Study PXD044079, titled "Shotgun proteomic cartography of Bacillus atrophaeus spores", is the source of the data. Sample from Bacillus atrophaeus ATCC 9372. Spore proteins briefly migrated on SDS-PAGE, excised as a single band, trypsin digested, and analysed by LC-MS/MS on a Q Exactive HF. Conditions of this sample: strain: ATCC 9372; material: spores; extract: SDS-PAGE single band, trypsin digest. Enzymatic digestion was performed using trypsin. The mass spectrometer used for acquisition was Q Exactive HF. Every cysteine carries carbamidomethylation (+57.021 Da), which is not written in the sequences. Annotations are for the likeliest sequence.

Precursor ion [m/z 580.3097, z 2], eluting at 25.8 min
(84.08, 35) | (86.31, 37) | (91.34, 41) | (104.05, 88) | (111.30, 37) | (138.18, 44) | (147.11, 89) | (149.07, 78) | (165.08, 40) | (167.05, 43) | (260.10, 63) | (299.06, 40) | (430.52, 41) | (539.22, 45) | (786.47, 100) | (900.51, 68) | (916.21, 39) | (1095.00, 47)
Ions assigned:
147.11 → y1 +K
786.47 → y7
900.51 → y8 +N
260.10 → b2 +MQ
84.08 → K-NH3 immonium
104.05 → M immonium
Hits:
1. MQNPTKAEIK, probability 90%
Mods: none
Precursor mass error: -1.6 ppm
Share of listed intensity explained: 45%
Backbone bonds with an ion: 3 of 9
Neutral mass: 1158.605 Da
Order not shown by the fragments: M1-Q2, P4-I9